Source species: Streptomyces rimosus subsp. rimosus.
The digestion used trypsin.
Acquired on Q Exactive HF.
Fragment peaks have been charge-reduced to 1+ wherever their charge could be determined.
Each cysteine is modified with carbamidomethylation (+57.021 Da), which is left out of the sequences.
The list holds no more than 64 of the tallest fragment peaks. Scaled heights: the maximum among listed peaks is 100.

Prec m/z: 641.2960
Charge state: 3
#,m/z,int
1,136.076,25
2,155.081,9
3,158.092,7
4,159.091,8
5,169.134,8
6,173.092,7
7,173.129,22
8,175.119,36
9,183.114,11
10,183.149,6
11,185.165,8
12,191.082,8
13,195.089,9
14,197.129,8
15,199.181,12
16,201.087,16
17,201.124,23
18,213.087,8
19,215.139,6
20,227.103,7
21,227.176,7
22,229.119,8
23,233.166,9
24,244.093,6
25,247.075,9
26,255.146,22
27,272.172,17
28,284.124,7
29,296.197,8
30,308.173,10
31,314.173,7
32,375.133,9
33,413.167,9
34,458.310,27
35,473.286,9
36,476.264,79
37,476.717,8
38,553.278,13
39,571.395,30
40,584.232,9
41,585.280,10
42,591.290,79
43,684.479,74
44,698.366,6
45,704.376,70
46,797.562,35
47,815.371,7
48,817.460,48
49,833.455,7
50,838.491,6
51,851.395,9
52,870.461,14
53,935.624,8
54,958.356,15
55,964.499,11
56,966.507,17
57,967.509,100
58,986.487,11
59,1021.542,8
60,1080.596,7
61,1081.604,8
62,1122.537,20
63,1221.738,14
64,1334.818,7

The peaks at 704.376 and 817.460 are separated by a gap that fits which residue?
Spacing 113.084 -> leucine or isoleucine (L/I), residue mass 113.084.

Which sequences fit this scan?
MDQPDAENGFLLDGFPR (confidence 99%)

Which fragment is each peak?
y1-NH3 158.09; y1 175.12; b2 247.08; y2-NH3 255.15; y2 272.17; internal PDA 284.12; b3 375.13; internal PDAE 413.17; y4 476.26; internal PDAENG 584.23; y5 591.29; y6 704.38; y7 817.46; b9 958.36; y9 1021.54

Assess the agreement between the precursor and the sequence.
m/z (calc) = 641.2965; error = -0.7 ppm.

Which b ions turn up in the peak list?
b2, b3 and b9.

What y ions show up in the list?
y1, y2, y4, y5, y6, y7 and y9.

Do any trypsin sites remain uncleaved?
Zero.